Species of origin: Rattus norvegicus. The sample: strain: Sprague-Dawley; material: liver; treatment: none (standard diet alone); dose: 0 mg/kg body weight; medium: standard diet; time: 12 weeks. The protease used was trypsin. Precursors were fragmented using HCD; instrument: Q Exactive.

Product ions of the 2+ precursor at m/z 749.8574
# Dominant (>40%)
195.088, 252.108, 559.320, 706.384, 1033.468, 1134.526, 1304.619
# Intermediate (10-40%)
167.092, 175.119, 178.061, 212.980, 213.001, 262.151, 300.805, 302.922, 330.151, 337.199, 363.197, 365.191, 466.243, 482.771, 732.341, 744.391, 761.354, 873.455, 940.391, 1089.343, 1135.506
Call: GHGLTC(+57.02)EGQPVTSR (very strong, 99%)
Modifications: carbamidomethylation on C6
Species: Rattus norvegicus
Precursor neutral mass: 1497.700 Da
Residues the ladder does not order: G1-H2, G8-Q9, P10-V11
Peak identities:
a2	167.092
y1	175.119
b2	195.088
b3	252.108
y2	262.151
a4	337.199
y3	363.197
b4	365.191
b5	466.243
y5	559.320
y7	744.391
y8	873.455
b9	940.391
y9	1033.468
y10	1134.526
y12	1304.619